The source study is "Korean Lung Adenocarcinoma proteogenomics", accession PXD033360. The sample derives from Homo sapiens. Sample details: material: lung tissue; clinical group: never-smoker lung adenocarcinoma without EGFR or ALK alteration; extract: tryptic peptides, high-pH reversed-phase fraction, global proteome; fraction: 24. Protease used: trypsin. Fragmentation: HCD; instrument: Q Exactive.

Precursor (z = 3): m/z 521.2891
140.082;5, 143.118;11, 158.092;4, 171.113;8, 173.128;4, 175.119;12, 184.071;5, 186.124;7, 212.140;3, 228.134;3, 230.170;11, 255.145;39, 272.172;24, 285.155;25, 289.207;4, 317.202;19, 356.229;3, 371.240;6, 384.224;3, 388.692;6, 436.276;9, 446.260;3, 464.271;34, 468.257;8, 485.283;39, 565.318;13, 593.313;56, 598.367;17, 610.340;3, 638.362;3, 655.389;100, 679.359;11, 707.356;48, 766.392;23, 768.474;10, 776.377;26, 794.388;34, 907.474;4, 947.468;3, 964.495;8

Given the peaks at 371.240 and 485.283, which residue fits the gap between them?
With a residue mass of 114.043, asparagine (N) matches the gap of 114.043.

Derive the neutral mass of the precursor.
Computed: 1560.845 Da. Method: (m/z − 1.00728) × 3.

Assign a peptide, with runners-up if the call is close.
1. (tmt)-SFENSLGINVPR: 0.99

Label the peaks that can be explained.
143.12 LG-28 internal
158.09 y1-17
171.11 LG internal
175.12 y1
186.12 y3^2+
228.13 IN internal
230.17 whole tag
255.15 y2-17
272.17 y2
285.16 GIN internal
289.21 a1
317.20 b1
371.24 y3
384.22 GINV internal
436.28 a2
446.26 b2-18
464.27 b2
468.26 y4-17
485.28 y4
565.32 a3
593.31 b3
598.37 y5
638.36 y6-17
655.39 y6
679.36 a4
707.36 b4
766.39 a5
768.47 y7
776.38 b5-18
794.39 b5
907.47 b6
947.47 b7-17
964.50 b7

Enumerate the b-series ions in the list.
b1, b2, b3, b4, b5, b6 and b7.

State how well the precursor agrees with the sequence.
The computed m/z is 521.2894; the error is therefore -0.5 ppm.